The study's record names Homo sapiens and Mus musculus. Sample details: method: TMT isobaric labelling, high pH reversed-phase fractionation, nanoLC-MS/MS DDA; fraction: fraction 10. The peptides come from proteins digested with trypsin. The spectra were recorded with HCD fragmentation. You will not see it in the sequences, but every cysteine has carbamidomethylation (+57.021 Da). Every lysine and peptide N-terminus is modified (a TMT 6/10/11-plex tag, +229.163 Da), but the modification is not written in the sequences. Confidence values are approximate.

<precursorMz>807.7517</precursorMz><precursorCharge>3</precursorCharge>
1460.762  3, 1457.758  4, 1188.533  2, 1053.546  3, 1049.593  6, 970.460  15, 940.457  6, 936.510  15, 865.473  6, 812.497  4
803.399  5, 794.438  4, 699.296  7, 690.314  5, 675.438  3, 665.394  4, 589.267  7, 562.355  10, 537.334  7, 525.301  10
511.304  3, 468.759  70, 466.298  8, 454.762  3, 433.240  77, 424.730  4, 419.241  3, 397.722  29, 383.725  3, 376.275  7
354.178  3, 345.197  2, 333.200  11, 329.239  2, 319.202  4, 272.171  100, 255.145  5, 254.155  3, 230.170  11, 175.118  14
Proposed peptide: VHAQEAAIIASMPGAQETDPR [very high]
Modified residues: only the fixed ones
Elemental formula: C100[13C]4H170N29[15N]O34S
Monoisotopic mass: 2420.2321 Da
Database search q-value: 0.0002
Source protein: Processing of 1, ribonuclease P/MRP family, (S. cerevisiae) (Pop1, Q8K205)
Protein positions: 749-769
Organism: Mus musculus
Peak identities:
m/z 272.17: y2
m/z 433.24: b6++
m/z 468.76: b7++
m/z 397.72: b5++
m/z 970.46: y9
m/z 936.51: b7
m/z 175.12: y1
m/z 333.20: b4++
m/z 230.17: cleaved tag
m/z 525.30: b8++
m/z 466.30: b2
m/z 537.33: b3
m/z 1049.59: b8
m/z 865.47: b6
m/z 255.15: y2-NH3
m/z 424.73: b6-NH3++
m/z 665.39: b4
m/z 794.44: b5
m/z 354.18: int(PGAQ)
m/z 329.24: b1
m/z 1188.53: y11